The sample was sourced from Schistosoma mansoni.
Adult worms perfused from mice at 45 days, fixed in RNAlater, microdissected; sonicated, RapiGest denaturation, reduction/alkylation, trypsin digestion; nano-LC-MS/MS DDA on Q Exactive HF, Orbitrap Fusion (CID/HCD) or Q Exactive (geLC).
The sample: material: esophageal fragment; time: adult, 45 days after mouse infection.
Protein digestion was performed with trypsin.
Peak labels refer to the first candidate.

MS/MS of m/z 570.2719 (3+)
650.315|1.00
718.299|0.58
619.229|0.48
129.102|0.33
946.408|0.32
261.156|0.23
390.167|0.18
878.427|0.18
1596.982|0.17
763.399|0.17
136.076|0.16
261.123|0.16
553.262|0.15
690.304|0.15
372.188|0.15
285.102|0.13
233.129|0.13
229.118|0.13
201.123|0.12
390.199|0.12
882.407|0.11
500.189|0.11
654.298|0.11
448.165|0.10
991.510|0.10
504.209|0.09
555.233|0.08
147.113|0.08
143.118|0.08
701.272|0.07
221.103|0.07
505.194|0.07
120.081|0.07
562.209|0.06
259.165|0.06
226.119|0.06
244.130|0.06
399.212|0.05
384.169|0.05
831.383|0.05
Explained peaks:
147.11: y1 +K
261.16: y2 +N
390.20: y3 +E
553.26: y4 +Y
650.32: y5 +P
763.40: y6 +L
878.43: y7 +D
991.51: y8 +L
285.10: b2 +M[Oxidation]H
448.17: b3 +Y
562.21: b4 +N
619.23: b5 +G
718.30: b6 +V
831.38: b7 +L
946.41: b8 +D
129.10: y1-H2O
244.13: y2-NH3
372.19: y3-H2O
221.10: b2-CH4SO
384.17: b3-CH4SO
555.23: b5-CH4SO
654.30: b6-CH4SO
701.27: b6-NH3
882.41: b8-CH4SO
690.30: a6
201.12: internal-LD-CO
229.12: internal-LD
233.13: internal-PY-CO
261.12: internal-PY
390.17: internal-PYE
504.21: internal-PYEN
136.08: immonium Y
Peptide matches:
  M[Oxidation]HYNGVLDLPYENK [confident]
Calculated mass: 1707.7927 Da; Matched intensity: 90%; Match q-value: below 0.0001; Order taken from the database: M1-H2